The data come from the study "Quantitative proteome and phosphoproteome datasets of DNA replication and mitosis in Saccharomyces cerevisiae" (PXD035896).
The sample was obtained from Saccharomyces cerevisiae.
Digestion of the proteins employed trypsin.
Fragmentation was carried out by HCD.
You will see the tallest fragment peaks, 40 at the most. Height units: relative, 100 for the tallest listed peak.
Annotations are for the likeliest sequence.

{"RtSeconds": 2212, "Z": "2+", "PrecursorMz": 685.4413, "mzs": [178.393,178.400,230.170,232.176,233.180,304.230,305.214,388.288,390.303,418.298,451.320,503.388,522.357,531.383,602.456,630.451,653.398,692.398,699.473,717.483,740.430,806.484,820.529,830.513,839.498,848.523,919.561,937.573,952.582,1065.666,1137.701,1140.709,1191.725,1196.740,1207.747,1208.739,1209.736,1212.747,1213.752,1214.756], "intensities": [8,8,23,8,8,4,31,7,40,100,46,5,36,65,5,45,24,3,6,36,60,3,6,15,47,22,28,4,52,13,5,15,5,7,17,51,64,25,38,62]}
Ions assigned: 305.214 -> whole tag, 390.303 -> a1, 418.298 -> b1, 451.320 -> y1, 503.388 -> a2, 522.357 -> y2, 531.383 -> b2, 602.456 -> a3, 630.451 -> b3, 653.398 -> y3, 699.473 -> b4-H2O, 717.483 -> b4, 740.430 -> y4, 820.529 -> a5, 830.513 -> b5-H2O, 839.498 -> y5, 848.523 -> b5, 919.561 -> b6, 952.582 -> y6
Best candidate: [TMTpro]-IIVSMAK[TMTpro] [high]
Modifications: a TMTpro tag on the N-terminus and a TMTpro tag on K7
Chemical formula: C50[13C]14H114N10[15N]4O15S
Explained intensity: 64%
Backbone bonds with an ion: 6 of 6
Source protein: S-methyl-5'-thioadenosine phosphorylase (MEU1, Q07938)
Residues: 288-294
Organism: Saccharomyces cerevisiae
Residues the ladder does not order: none